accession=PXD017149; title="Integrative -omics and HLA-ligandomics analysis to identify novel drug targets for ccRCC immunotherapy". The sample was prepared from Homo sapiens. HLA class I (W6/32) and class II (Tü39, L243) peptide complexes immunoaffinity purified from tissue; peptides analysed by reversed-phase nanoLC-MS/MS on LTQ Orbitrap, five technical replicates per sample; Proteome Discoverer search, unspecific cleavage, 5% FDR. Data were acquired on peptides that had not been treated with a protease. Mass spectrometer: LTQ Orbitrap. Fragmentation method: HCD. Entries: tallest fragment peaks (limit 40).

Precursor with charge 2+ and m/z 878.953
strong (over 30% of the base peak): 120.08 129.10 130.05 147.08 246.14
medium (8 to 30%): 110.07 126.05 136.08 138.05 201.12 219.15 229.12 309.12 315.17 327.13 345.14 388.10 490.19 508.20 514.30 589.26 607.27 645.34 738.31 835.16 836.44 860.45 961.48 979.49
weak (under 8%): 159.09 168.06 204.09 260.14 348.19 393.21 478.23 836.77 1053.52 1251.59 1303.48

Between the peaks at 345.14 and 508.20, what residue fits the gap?
The separation is 163.06, consistent with tyrosine (Y) at residue mass 163.06.

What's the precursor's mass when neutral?
1755.891 Da, i.e. (m/z − 1.00728) × 2.

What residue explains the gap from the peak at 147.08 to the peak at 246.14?
The difference is 99.06, which corresponds to valine (V), residue mass 99.07.

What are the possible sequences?
ESQYVMKIANSLFVQ - very strong, 99%

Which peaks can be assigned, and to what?
147.08 y1 | 120.08 F immonium | 246.14 y2 | 130.05 y1-NH3 | 327.13 b3-H2O | 136.08 Y immonium | 589.26 b5-H2O | 508.20 b4 | 490.19 b4-H2O | 345.14 b3 | 607.27 b5 | 979.49 b8 | 961.48 b8-H2O | 229.12 y2-NH3 | 201.12 internal SL | 738.31 b6 | 315.17 internal NSL | 348.19 internal SLF | 478.23 internal SQYV | 1251.59 b11 | 393.21 y3 | 260.14 internal MK

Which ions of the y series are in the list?
y1, y2 and y3.

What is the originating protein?
Neuroserpin (SERPINI1, Q99574), residues 101 to 115.

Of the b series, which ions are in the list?
b3, b4, b5, b6, b8 and b11.